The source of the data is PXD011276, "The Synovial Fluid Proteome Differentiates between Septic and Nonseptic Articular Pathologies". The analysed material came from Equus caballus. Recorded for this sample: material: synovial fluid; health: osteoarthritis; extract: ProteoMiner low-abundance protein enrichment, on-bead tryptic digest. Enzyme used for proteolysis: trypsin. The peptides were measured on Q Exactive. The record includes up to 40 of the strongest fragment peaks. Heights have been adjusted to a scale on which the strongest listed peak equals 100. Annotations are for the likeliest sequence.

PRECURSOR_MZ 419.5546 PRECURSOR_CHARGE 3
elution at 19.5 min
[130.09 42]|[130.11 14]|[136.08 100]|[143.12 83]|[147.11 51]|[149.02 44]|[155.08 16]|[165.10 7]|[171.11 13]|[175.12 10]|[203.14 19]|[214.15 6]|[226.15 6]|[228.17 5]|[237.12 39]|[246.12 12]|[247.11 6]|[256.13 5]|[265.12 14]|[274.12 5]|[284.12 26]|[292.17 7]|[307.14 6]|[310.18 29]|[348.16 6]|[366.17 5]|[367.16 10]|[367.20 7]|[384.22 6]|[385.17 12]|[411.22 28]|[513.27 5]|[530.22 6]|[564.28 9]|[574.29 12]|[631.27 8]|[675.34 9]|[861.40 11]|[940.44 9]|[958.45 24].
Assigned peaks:
y1 147.11
y2 310.18
y3 411.22
y4 574.29
y5 675.34
y7 861.40
y8 958.45
b2 171.11
y1-NH3 130.09
y2-H2O 292.17
y8-H2O 940.44
a2 143.12
internal-PG 155.08
internal-KP 226.15
internal-VK 228.17
internal-TY-CO 237.12
internal-TY-H2O 247.11
internal-TY 265.12
internal-PGE 284.12
internal-TYT-H2O 348.16
internal-TYT 366.17
internal-PGET 385.17
imm Y 136.08
Plausible peptides:
#1 AVKPGETYTYK (confidence 99%)
PTMs: none
Calculated mass: 1255.6449 Da
Cleavages seen: 8 of 10
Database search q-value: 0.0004
Protein: Coagulation factor V (F5, F7DZ01)
Position in protein: 473-483
Protein's organism: Equus caballus
Neutral mass: 1255.642 Da